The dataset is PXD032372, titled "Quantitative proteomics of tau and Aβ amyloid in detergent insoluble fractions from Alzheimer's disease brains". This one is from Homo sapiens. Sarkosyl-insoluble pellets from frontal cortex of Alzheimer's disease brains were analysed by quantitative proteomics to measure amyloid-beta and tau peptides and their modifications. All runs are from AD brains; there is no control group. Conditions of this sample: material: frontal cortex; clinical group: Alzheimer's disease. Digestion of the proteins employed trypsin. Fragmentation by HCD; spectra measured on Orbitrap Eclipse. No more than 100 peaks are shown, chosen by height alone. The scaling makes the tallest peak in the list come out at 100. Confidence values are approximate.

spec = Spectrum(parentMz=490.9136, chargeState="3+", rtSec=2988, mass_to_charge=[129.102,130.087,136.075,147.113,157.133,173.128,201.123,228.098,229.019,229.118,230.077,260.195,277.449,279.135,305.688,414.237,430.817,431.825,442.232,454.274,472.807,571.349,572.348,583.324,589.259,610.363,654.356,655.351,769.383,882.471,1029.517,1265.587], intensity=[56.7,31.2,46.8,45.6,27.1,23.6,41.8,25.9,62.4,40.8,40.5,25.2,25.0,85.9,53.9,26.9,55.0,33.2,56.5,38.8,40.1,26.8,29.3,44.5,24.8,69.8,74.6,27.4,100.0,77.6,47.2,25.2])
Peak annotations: {"147.113": "y1 +K", "260.195": "y2 +I", "454.274": "y4 +GH", "583.324": "y5 +E", "654.356": "y6 +A", "769.383": "y7 +D", "882.471": "y8 +L", "1029.517": "y9 +M[+15.9949]", "229.118": "b2 +LD", "442.232": "b4 +NV", "589.259": "b5 +M[+15.9949]", "129.102": "y1-H2O", "130.087": "y1-NH3", "201.123": "a2", "414.237": "a4", "230.077": "int(DN)"}
ID: LDNVM[+15.9949]LDAEGHIK 99%
Modifications: oxidation on M5 | Share of listed intensity explained: 54% | Cleavages seen: 9 of 12 | Source protein: Protein kinase C gamma type (PRKCG, P05129) | Precursor neutral mass: 1469.719 Da